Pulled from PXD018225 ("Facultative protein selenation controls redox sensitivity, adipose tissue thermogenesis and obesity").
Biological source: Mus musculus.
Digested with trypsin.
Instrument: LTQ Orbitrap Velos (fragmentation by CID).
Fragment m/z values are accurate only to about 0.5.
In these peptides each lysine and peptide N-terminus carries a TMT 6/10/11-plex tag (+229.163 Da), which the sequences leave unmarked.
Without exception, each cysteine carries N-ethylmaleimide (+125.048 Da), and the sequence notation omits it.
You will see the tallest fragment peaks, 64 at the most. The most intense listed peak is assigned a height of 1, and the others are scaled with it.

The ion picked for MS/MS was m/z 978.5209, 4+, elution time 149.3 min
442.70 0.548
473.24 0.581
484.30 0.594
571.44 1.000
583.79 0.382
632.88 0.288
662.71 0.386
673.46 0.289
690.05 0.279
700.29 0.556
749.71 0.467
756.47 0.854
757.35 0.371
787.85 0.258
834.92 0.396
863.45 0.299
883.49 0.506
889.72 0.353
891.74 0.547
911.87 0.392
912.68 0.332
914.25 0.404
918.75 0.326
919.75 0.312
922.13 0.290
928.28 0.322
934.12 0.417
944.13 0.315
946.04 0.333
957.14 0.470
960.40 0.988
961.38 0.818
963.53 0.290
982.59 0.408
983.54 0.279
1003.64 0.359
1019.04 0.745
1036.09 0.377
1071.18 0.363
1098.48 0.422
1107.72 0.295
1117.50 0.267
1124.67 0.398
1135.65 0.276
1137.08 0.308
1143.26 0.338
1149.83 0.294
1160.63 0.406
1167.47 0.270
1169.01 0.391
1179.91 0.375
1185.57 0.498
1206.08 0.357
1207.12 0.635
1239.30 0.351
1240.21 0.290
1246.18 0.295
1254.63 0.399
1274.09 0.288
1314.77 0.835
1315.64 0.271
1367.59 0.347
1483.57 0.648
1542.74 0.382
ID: AQAALQAVNSVQSGNLALAASAAAVDAGMAMAGQSPVLR as its M+1 isotope (prob. 0.50) / AQAALQAVNSVQSGNLALAASAAAVDAGMAMAGQ(+0.98)SPVLR (prob. 0.05) / none of these (prob. 0.45)
A deamidated peptide is hard to tell from a heavier isotope of the unmodified one.
Peak annotations for the first candidate: 484.30 y4 | 571.44 y5 or b4 | 756.47 y7 | 757.35 y7 isotope | 787.85 y16(2+) | 883.49 b7 | 982.59 b8 | 983.54 b8 isotope | 1019.04 b19(2+) | 1098.48 b21(2+) | 1124.67 b22-H2O(2+) | 1160.63 y11 | 1207.12 y26(2+) | 1314.77 y28(2+) | 1542.74 b31(2+)